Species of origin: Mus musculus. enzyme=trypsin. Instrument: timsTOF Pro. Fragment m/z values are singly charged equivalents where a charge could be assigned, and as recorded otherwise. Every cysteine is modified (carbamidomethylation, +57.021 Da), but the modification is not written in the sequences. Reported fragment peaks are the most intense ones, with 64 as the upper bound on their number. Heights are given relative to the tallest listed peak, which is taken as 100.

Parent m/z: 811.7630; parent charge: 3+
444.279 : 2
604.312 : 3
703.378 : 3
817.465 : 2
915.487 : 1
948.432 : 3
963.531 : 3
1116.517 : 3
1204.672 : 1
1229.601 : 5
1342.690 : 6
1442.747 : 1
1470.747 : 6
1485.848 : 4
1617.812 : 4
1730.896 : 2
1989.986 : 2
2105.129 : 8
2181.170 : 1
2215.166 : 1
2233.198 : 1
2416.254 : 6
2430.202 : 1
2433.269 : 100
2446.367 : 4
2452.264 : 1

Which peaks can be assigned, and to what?
444.279 → y4
604.312 → y5
703.378 → y6
963.531 → y8
1204.672 → y10
1485.848 → y13
2105.129 → y18
2233.198 → y19
948.432 → b8
1116.517 → b10
1229.601 → b11
1342.690 → b12
1470.747 → b13
1617.812 → b14
1730.896 → b15
915.487 → b16(2+)
1989.986 → b17
2215.166 → y19-18
1442.747 → a13
2433.269 → precursor

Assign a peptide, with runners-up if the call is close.
AEQPHTFHPALLQFLVCPLSK
Assignment confidence: 0.99